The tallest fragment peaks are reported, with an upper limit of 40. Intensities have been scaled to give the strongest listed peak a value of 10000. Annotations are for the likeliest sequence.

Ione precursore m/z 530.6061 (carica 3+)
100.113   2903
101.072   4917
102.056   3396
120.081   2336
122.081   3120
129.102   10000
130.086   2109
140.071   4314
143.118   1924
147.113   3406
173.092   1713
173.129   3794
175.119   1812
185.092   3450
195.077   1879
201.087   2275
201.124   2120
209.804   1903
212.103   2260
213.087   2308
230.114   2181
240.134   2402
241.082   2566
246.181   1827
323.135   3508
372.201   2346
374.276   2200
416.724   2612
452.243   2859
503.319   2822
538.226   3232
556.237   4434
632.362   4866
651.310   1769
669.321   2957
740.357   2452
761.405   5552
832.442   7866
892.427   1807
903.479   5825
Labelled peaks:
ion	m/z
y1 +K	147.113
y2 +V	246.181
y3 +K	374.276
y4 +E	503.319
y5 +E	632.362
y6 +E	761.405
y7 +A	832.442
y7++	416.724
y8 +A	903.479
y8++	452.243
b2 +QT	230.114
y1-H2O	129.102
y1-NH3	130.086
y6-H2O++	372.201
b2-H2O	212.103
b2-NH3	213.087
b5-H2O	556.237
b6-H2O	669.321
b7-H2O	740.357
a1	101.072
internal AE-CO	173.092
internal SL-CO	173.129
internal AE	201.087
internal SL	201.124
immonium E	102.056
Suggested sequence: QTQESLAAEEEKVK - 99%
Mods: none
Elemental formula: C66H112N18O27
Precursor error: +1.3 ppm
Explained intensity: 70%
Backbone bonds with an ion: 9 of 13
Precursor neutral mass: 1588.796 Da
Order taken from the database: Q1-T2, Q3-L6

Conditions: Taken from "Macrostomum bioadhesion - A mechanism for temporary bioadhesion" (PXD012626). The sample was prepared from Macrostomum lignano. Conditions of this sample: strain: DV1. The protease here was trypsin. Instrument: Q Exactive (fragmentation by HCD).